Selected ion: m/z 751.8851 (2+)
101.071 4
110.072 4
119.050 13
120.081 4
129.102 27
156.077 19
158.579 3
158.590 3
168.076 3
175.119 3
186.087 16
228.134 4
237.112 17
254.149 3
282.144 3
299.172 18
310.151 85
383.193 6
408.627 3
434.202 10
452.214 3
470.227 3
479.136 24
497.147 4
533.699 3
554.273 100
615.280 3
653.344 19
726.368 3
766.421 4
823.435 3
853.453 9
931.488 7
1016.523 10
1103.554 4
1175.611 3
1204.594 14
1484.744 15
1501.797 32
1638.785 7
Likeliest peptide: QGITSYSLVPFPGH
Assignment confidence: confident
Other contenders: none
Elemental formula: C70H103N17O20; Intensity explained: 65%; Bond coverage: 10 of 13; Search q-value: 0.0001; Source protein: Adenine phosphoribosyltransferase (apt, Q8XD48)
Matched peaks: 101.071 a1 | 110.072 imm. H | 120.081 imm. F | 156.077 y1 | 168.076 b2-18 | 186.087 b2 | 282.144 b3-17 | 299.172 b3 | 310.151 y3 | 383.193 b4-17 | 470.227 b5-17 | 554.273 y5 | 653.344 y6 | 766.421 y7 | 853.453 y8 | 931.488 b9-18 | 1016.523 y9 | 1103.554 y10 | 1175.611 b11-18 | 1204.594 y11

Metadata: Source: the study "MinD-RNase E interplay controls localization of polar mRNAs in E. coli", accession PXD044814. The sample comes from Escherichia coli. Conditions of this sample: strain: chi1488 (minicell-producing); material: minicells (cell poles); extract: anti-GFP pull-down of MS2-GFP-bound RNA, on-bead tryptic digest. The sample was digested using trypsin. These spectra were measured on Q Exactive Plus. Note that fragments of known charge are reported as if singly charged.